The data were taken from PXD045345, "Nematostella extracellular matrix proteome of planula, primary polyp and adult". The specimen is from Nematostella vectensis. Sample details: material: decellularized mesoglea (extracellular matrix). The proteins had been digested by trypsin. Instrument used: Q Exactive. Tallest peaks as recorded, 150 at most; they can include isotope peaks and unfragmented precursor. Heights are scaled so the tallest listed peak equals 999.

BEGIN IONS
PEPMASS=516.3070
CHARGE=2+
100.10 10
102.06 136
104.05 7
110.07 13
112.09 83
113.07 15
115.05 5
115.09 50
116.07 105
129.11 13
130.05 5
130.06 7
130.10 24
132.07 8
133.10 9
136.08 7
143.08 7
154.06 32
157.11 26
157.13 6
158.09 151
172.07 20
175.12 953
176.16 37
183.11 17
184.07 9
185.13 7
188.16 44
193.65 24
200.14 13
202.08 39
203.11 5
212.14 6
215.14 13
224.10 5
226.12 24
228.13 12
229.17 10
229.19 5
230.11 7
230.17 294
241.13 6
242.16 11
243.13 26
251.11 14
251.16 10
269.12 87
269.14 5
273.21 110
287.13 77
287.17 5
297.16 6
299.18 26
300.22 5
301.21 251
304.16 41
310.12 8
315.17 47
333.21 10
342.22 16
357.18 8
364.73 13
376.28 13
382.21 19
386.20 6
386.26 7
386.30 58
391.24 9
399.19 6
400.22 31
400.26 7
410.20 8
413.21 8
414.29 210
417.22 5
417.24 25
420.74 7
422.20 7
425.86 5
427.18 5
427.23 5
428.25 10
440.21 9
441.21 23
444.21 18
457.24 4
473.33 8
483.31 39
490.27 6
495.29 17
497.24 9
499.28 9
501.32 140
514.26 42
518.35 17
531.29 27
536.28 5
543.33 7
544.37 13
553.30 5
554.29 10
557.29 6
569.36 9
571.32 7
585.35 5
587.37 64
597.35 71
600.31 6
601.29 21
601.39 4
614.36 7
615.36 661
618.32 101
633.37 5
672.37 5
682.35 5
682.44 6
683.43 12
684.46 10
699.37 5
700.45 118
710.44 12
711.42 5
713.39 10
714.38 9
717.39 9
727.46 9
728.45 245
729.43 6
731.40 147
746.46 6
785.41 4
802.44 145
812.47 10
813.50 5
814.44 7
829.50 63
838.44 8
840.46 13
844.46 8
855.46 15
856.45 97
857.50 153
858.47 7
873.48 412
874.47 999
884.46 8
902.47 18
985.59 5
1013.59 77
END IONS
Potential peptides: {"[TMT6plex]-AISNLER": "99%"}
Mods: a TMT 6/10/11-plex tag on the N-terminus
Chemical formula: C41[13C]4H79N12[15N]O14
Precursor error: +2.0 ppm
Intensity explained: 58%
From protein: VWFA domain-containing protein (NEMVEDRAFT_v1g207953, A7S7E3)
Residues: 4686-4692
Observed mass: 1030.599 Da
Residues the ladder does not order: none
Annotated peaks: 175.12 is y1 | 304.16 is y2 | 417.24 is y3 | 531.29 is y4 | 618.32 is y5 | 731.40 is y6 | 301.21 is b1 | 414.29 is b2 | 501.32 is b3 | 615.36 is b4 | 728.45 is b5 | 157.11 is y1-H2O | 158.09 is y1-NH3 | 287.13 is y2-NH3 | 400.22 is y3-NH3 | 514.26 is y4-NH3 | 600.31 is y5-H2O | 601.29 is y5-NH3 | 713.39 is y6-H2O | 714.38 is y6-NH3 | 483.31 is b3-H2O | 597.35 is b4-H2O | 710.44 is b5-H2O | 711.42 is b5-NH3 | 840.46 is b6-NH3 | 273.21 is a1 | 386.30 is a2 | 473.33 is a3 | 587.37 is a4 | 700.45 is a5 | 184.07 is int SN-H2O | 200.14 is int NL-CO | 202.08 is int SN | 215.14 is int LE-CO | 228.13 is int NL | 243.13 is int LE | 297.16 is int ISN-H2O | 315.17 is int ISN | 357.18 is int NLE | 428.25 is int ISNL | 444.21 is int SNLE | 102.06 is E immonium | 112.09 is R-NH3 immonium | 129.11 is R immonium | 230.17 is cleaved tag